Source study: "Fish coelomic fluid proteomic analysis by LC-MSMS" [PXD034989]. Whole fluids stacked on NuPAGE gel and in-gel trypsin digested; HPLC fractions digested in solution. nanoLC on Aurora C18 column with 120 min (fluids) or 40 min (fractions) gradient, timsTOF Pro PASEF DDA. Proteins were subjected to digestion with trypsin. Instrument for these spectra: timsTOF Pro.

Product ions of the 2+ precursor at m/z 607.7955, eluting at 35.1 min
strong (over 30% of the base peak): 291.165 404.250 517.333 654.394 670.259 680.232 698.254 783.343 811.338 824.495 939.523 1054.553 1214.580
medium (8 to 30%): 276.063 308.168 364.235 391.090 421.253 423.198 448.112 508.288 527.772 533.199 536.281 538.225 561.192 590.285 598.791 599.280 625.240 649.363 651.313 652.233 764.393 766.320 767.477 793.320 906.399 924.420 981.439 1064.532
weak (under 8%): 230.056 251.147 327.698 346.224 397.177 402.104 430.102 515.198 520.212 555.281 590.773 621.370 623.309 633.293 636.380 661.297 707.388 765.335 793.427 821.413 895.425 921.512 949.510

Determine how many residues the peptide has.
Number of residues: 11.

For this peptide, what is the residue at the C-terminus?
That is lysine (K).

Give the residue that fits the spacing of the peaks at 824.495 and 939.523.
With a residue mass of 115.027, aspartate (D) matches the gap of 115.028.

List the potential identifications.
  C[+57.0215]DDGLHLLGSK (confident)

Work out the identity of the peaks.
291.165 = y3 +GSK; 404.250 = y4 +L; 517.333 = y5 +L; 654.394 = y6 +H; 327.698 = y6^2; 767.477 = y7 +L; 824.495 = y8 +G; 939.523 = y9 +D; 1054.553 = y10 +D; 527.772 = y10^2; 276.063 = b2 +C[+57.0215]D; 391.090 = b3 +D; 448.112 = b4 +G; 561.192 = b5 +L; 698.254 = b6 +H; 811.338 = b7 +L; 924.420 = b8 +L; 981.439 = b9 +G; 636.380 = y6-18; 921.512 = y9-18; 430.102 = b4-18; 793.320 = b7-18; 906.399 = b8-18; 533.199 = a5; 670.259 = a6; 783.343 = a7; 598.791 = precursor-18^2; 599.280 = precursor-17^2; 1214.580 = precursor; 251.147 = internal LH; 308.168 = internal GLH; 364.235 = internal LHL; 421.253 = internal GLHL; 423.198 = internal DGLH

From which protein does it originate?
C3/C5 convertase (cfb, A0A8C7RYX2, Oncorhynchus mykiss), residues 186 to 196; the same sequence is also encoded elsewhere (other genes: 2).

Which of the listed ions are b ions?
b2, b3, b4, b5, b6, b7, b8 and b9.

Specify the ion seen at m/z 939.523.
It is y9 at m/z 939.523: the last 9 residues (DGLHLLGSK), charge 1+.